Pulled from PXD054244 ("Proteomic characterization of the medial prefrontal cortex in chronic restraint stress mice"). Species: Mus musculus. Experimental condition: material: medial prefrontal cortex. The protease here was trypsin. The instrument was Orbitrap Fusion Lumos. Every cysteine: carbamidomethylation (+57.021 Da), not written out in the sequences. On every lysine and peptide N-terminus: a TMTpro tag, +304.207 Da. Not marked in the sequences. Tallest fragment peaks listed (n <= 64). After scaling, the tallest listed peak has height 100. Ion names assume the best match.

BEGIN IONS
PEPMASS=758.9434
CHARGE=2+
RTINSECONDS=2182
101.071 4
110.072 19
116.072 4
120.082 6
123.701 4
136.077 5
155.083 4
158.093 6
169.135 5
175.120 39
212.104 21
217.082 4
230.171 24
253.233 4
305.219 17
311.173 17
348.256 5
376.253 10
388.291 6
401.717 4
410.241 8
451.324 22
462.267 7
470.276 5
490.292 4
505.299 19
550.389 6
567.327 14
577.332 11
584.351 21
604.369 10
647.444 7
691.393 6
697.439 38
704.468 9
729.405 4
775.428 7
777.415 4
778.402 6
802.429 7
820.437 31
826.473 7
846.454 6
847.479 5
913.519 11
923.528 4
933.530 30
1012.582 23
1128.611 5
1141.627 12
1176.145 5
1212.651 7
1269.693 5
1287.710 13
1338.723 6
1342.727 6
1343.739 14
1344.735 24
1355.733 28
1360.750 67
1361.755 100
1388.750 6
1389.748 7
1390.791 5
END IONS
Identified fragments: 175.12 y1 | 697.44 y6 | 820.44 b5 | 933.53 b6 | 1012.58 y9 | 584.35 y5 | 505.30 b2 | 305.22 cleaved tag | 311.17 int. PNV | 567.33 y5-NH3 | 1141.63 y10 | 913.52 y8 | 376.25 b1 | 604.37 b3 | 410.24 int. PNVV | 802.43 b5-H2O | 826.47 y7 | 158.09 y1-NH3 | 691.39 b4 | 348.26 a1 | 470.28 y4-NH3
Shortlist:
* AEVSELPNVVR: very strong
Mods: only the fixed ones
Chemical formula: C60[13C]7H114N16[15N]2O21
Explained intensity: 40%
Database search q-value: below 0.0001
From protein: Glycine--tRNA ligase (Gars1, Q9CZD3)
Protein positions: 687-697
Species: Mus musculus
Precursor neutral mass: 1515.872 Da